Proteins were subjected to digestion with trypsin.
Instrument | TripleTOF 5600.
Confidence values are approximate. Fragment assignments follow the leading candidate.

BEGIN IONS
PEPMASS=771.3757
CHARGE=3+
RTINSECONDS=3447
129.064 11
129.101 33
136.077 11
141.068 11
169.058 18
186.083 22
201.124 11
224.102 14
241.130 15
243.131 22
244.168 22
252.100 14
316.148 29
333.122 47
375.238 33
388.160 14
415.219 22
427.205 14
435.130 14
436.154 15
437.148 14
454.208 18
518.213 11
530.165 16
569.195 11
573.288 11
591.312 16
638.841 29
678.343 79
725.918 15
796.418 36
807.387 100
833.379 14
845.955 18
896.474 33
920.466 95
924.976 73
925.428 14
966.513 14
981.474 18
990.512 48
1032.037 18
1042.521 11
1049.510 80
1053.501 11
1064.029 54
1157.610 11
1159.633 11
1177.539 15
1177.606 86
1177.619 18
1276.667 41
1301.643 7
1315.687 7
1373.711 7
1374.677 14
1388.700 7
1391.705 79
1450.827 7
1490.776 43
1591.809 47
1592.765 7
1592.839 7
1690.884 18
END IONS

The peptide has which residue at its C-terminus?
Arginine, i.e. R.

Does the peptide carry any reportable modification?
Yes, the peptide bears oxidation on M3.

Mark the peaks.
- b2-NH3, 169.058
- internal TV, 201.124
- internal TVD, 316.148
- b3, 333.122
- y3, 375.238
- internal VTVD, 415.219
- y5-H2O, 573.288
- y5, 591.312
- y11 2+, 638.841
- y6, 678.343
- y14 2+, 796.418
- y7, 807.387
- y15 2+, 845.955
- y16 2+, 896.474
- y8, 920.466
- y17 2+, 924.976
- y18 2+, 990.512
- y9, 1049.510
- y19 2+, 1064.029
- y10, 1177.606
- y11, 1276.667
- y12-H2O, 1373.711
- y12-NH3, 1374.677
- y12, 1391.705
- y13, 1490.776
- y14, 1591.809
- y15, 1690.884

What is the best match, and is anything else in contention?
GQM[Oxidation]MGTVTVDVKEIESTDLSR - 98%